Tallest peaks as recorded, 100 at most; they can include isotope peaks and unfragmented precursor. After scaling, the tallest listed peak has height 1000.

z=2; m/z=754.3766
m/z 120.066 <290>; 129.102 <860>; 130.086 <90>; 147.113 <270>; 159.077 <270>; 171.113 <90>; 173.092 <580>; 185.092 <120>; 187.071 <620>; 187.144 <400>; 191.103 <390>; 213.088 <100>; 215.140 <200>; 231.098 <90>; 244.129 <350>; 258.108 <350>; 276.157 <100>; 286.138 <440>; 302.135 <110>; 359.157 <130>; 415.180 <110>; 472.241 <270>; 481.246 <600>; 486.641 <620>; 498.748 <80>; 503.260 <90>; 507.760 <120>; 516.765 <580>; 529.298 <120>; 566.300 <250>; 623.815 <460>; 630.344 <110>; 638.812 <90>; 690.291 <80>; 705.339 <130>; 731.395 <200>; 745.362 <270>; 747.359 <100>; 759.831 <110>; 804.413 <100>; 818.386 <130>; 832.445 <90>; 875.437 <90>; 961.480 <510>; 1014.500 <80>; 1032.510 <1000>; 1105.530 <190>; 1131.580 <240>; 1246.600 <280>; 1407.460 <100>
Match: TLKGETTTEAVDAAT
Assignment confidence: confident
Mods: none
Elemental formula: C62H106N16O27
Theoretical neutral mass: 1506.7413 Da
Explained intensity: 74%
Backbone bonds with an ion: 11 of 14
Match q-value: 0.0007
Species: Streptococcus sp.
Precursor neutral mass: 1506.739 Da
Peptide ends: one end was not made by the enzyme
Peak labels:
y1 120.066
int(GE-CO) 159.077
int(AV) 171.113
y2-H2O 173.092
int(GE) 187.071
a2 187.144
y2 191.103
int(ET-H2O) 213.088
b2 215.140
int(ET) 231.098
y3-H2O 244.129
int(DAA) 258.108
int(AVD) 286.138
int(TEA) 302.135
y4-H2O 359.157
int(EAVD) 415.180
b9-H2O(2+) 472.241
b9(2+) 481.246
b10-H2O(2+) 507.760
b10(2+) 516.765
b5 529.298
b11(2+) 566.300
b12(2+) 623.815
b6 630.344
b7 731.395
prec-H2O(2+) 745.362
b8 832.445
b9 961.480
b10-H2O 1014.500
b10 1032.510
b11 1131.580
b12 1246.600

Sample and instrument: Sample origin: Mus musculus. The sample: material: brain. Proteins were subjected to digestion with trypsin. The peptides were measured on Q Exactive.